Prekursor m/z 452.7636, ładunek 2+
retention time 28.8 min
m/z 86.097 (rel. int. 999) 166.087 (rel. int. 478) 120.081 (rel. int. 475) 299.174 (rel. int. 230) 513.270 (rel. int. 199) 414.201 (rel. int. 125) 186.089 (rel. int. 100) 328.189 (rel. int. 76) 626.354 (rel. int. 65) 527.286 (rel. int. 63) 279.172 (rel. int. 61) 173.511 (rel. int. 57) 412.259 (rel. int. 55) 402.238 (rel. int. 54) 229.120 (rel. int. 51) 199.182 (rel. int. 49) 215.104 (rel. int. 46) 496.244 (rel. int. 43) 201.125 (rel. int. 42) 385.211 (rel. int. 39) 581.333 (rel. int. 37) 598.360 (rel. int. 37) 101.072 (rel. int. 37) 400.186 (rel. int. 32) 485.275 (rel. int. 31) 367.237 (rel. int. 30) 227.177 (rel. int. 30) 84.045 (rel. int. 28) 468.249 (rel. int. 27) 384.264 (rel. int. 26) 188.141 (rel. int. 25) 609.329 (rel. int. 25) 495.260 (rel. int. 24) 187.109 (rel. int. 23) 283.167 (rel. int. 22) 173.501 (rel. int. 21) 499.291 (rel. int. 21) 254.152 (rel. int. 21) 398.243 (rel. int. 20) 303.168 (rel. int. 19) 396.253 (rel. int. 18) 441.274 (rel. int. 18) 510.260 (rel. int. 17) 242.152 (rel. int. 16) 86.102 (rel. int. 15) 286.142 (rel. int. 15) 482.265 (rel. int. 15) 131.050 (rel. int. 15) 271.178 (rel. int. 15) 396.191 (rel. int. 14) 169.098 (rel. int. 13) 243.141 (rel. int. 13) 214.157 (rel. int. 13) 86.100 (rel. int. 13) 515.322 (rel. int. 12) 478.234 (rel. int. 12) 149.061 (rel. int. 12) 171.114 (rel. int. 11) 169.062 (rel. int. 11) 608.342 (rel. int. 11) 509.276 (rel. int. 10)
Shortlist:
#1 VDIGQIIF 0.99
PTMs: none
Molecular formula: C43H69N9O12
Calculated mass: 903.5066 Da
Mass error: +6.7 ppm
Bond coverage: 6 of 7
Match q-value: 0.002
Protein's organism: Saccharomyces cerevisiae
Stretches of unproven order: V1-D2
Peak labels: {"84.05": "imm(Q-17)", "86.10": "imm(L/I)", "101.07": "imm(Q)", "120.08": "imm(F)", "166.09": "y1", "171.11": "IG internal", "186.09": "GQ internal", "187.11": "a2", "199.18": "II-28 internal", "201.13": "DI-28 internal", "214.16": "QI-28 internal", "215.10": "b2", "227.18": "II internal", "229.12": "DI internal", "242.15": "QI internal", "279.17": "y2", "286.14": "DIG internal", "299.17": "IGQ internal", "328.19": "b3", "385.21": "b4", "412.26": "IGQI internal", "414.20": "DIGQ internal", "485.28": "a5", "495.26": "b5-18", "496.24": "b5-17", "513.27": "b5", "598.36": "a6", "608.34": "b6-18", "609.33": "b6-17", "626.35": "b6"}

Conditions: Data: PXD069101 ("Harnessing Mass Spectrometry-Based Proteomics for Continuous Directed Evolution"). Sample origin: Saccharomyces cerevisiae. Yeast OrthoRep populations carrying the Arabidopsis methionine synthases AtMS1 or AtMS2 were continuously evolved under rising selenomethionine in methionine-free medium. Label-free untargeted proteomics compared evolved with unevolved (starter) populations of each enzyme to assess target enzyme abundance and host methionine metabolic adaptation. Cleaved with trypsin. Fragmentation was done with HCD.